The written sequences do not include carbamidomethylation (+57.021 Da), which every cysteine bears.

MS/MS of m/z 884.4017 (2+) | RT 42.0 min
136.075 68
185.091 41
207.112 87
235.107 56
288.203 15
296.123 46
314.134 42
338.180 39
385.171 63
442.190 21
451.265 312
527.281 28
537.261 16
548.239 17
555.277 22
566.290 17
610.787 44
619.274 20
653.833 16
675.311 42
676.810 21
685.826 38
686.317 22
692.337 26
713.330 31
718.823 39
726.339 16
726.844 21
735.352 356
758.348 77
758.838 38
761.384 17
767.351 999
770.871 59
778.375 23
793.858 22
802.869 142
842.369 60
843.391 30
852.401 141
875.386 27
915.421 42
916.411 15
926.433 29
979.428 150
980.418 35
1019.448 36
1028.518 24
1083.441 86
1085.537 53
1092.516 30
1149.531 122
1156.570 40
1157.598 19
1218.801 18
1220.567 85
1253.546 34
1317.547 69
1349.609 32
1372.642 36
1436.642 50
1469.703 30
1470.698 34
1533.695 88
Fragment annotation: immonium Y 136.08, int PS 185.09, a_2 207.11, b_2 235.11, int PSE-H2O 296.12, int PSE 314.13, y_2 338.18, int APSE 385.17, int PSEAG 442.19, y_3 451.27, b_5 548.24, int PSEAGL 555.28, y_4 566.29, y_10 2+ 610.79, b_6 619.27, y_11 2+ 675.31, y_5 713.33, y_12 2+ 718.82, y_13-CH4SO 2+ 735.35, y_13-H2O 2+ 758.35, y_13-NH3 2+ 758.84, y_13 2+ 767.35, y_14-CH4SO 2+ 770.87, y_6-CH4SO 778.38, b_14 2+ 793.86, y_14 2+ 802.87, y_6 842.37, parent-CH4SO 2+ 852.40, b_9 926.43, y_7 979.43, y_8-CH4SO 1028.52, y_9-CH4SO 1085.54, y_8 1092.52, y_9 1149.53, y_10-CH4SO 1156.57, y_10 1220.57, b_12-CH4SO 1253.55, b_12 1317.55, y_11 1349.61, y_12-CH4SO 1372.64, y_12 1436.64, y_13-CH4SO 1469.70, y_13-CH4SO isotope 1470.70, y_13 1533.70
Potential peptides: {"YAPSEAGLHEM(+15.99)DIRY": 0.99}
Modifications: oxidation on M11 | Elemental formula: C77H114N20O26S | Theoretical neutral mass: 1766.7934 Da | Precursor error: -2.6 ppm | Cleavages seen: 14 of 14 | Species: Homo sapiens | Neutral mass: 1766.789 Da | Order not shown by the fragments: none

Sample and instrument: The biological source of the sample is Homo sapiens. Acquired with HCD fragmentation.